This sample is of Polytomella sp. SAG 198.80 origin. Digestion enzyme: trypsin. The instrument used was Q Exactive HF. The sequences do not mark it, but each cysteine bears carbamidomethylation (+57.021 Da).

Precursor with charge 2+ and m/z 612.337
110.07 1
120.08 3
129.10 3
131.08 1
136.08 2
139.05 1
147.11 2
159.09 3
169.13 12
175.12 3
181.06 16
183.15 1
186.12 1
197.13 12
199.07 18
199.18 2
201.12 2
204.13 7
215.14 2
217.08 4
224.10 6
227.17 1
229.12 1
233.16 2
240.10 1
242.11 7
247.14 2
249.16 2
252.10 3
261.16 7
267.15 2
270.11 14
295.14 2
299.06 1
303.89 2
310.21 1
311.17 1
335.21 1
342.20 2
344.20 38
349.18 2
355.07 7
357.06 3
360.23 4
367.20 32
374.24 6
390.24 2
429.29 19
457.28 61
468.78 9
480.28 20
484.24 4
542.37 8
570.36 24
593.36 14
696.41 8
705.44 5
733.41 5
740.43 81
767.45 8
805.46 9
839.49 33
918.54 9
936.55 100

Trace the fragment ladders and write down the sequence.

Precursor at m/z 612.337 and 2+, hence neutral mass 1222.659 Da.

y ions: C-terminus first, starting mass water plus a proton (19.018):
y1 147.11: +128.09 = K
y2 204.13: +57.02 = G
y3 367.20: +163.07 = Y
y4 480.28: +113.08 = L/I
y5 593.36: +113.08 = L/I
y6 740.43: +147.07 = F
y7 839.49: +99.06 = V
y8 936.55: +97.06 = P
Delta (MH+ - last y): 287.12 = a gap that may be T + W (this step gives no order)

b series, N-terminal residue first, counted from a proton (1.007):
b2 217.08: +216.07 = a gap that may be D + T, or E + S (this step gives no order)
b(n) 484.24: +267.16 = residues left unassigned

Between the cleavages of b 217.08 and y 936.55, by the precursor mass: 71.04 = A

Putting the steps together: (216.07 Da)APVFLLYGK. This is not a full sequence. L stands for leucine or isoleucine, which have the same mass.

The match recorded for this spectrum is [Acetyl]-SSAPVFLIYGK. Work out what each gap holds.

The gap of 216.07 is [Acetyl]-SS, calculated 216.075.
The peptide's calculated mass is 1222.660 Da.

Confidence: 99%
Fragment ions: 147.11 y1, 204.13 y2, 367.20 y3, 480.28 y4, 593.36 y5, 740.43 y6, 839.49 y7, 936.55 y8, 468.78 y8(2+), 217.08 b2, 484.24 b5, 129.10 y1-H2O, 186.12 y2-H2O, 349.18 y3-H2O, 199.07 b2-H2O, 270.11 b3-H2O, 169.13 int. PV-CO, 197.13 int. PV, 199.18 int. LI-CO, 227.17 int. LI, 233.16 int. FL-CO, 247.14 int. VF, 261.16 int. FL, 344.20 int. PVF, 360.23 int. VFL, 374.24 int. FLI, 390.24 int. LIY, 457.28 int. PVFL, 570.36 int. PVFLI, 120.08 imm F, 136.08 imm Y